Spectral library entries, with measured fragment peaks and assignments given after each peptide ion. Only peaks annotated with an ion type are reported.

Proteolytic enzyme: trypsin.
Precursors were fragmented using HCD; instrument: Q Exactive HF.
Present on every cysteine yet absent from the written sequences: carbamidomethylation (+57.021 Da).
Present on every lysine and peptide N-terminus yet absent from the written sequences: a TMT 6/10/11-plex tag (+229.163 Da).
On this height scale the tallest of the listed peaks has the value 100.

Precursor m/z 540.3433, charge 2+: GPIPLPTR
112.087: 3% (Imm-R-NH3) / 157.109: 3% (y1-H2O) / 158.093: 12% (y1-NH3) /
175.119: 42% (y1) / 230.170: 100% (whole tag) / 259.140: 7% (y2-NH3) /
259.197: 8% (a1) / 287.192: 19% (b1) / 356.193: 23% (y3-NH3) /
373.220: 8% (y3) / 384.245: 6% (b2) / 469.334: 31% (a3) /
497.329: 52% (b3) / 566.331: 4% (y5-NH3) / 583.357: 12% (y5) /
594.381: 4% (b4) / 679.471: 17% (a5) / 707.467: 14% (b5) /
793.492: 4% (y7)
Estimated confidence: 0.98